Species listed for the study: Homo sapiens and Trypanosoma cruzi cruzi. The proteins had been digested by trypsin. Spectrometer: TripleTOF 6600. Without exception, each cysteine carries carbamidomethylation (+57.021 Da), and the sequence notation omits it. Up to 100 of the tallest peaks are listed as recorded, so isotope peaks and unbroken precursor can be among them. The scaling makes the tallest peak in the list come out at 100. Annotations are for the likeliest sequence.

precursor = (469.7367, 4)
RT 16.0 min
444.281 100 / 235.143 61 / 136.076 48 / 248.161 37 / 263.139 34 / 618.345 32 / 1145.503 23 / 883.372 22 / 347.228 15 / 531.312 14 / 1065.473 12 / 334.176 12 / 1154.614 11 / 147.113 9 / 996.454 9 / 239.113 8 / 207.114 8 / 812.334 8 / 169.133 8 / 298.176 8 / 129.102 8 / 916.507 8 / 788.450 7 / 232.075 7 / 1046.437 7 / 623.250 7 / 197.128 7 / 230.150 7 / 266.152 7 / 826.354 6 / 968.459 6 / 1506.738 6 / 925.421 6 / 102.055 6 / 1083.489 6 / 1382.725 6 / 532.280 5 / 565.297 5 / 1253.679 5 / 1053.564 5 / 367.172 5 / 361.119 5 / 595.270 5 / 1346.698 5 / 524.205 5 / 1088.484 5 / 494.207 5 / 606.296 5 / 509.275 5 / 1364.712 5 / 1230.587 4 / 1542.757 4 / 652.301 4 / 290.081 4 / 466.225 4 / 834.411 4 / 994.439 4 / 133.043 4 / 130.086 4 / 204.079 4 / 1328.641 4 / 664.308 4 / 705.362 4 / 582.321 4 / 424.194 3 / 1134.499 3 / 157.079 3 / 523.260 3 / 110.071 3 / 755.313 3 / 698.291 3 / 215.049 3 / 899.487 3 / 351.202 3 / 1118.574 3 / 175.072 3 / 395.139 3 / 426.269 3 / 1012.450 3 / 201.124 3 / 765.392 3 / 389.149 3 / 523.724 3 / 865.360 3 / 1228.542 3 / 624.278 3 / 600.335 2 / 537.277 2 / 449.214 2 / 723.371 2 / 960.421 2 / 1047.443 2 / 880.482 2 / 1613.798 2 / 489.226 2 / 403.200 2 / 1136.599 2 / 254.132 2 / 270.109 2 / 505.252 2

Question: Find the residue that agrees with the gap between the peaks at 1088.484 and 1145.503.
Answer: The distance between the peaks is 57.019, which fits the residue mass of glycine (G), 57.021.

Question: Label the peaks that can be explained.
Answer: 147.11 (y1 +K); 248.16 (y2 +T); 347.23 (y3 +V); 444.28 (y4 +P); 531.31 (y5 +S); 618.35 (y6 +S); 788.45 (y8 +GL); 916.51 (y9 +Q); 1053.56 (y10 +H); 1154.61 (y11 +T); 1253.68 (y12 +V); 1382.73 (y13 +E); 1542.76 (y14 +C); 1613.80 (y15 +A); 263.14 (b2 +VY); 334.18 (b3 +A); 494.21 (b4 +C); 623.25 (b5 +E); 960.42 (b8 +VTH); 1088.48 (b9 +Q); 1145.50 (b10 +G); 129.10 (y1-18); 130.09 (y1-17); 230.15 (y2-18); 426.27 (y4-18); 600.34 (y6-18); 899.49 (y9-17); 1136.60 (y11-18); 1364.71 (y13-18); 664.31 (b12-18^2); 235.14 (a2); 169.13 (int(PV-28)); 175.07 (int(SS)); 197.13 (int(PV)); 201.12 (int(VT)); 204.08 (int(AC-28)); 232.08 (int(AC)); 239.11 (int(TH)); 290.08 (int(CE)); 298.18 (int(PVT)); 361.12 (int(ACE)); 367.17 (int(THQ)); 389.15 (int(CEV)); 395.14 (int(YAC)); 424.19 (int(THQG)); 102.06 (immonium E); 110.07 (immonium H); 133.04 (immonium C(cam)); 136.08 (immonium Y)

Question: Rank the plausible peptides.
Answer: VYACEVTHQGLSSPVTK, probability 99%

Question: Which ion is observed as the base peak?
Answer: For m/z 444.281, the assignment is y4: the last 4 residues (PVTK), charge 1+.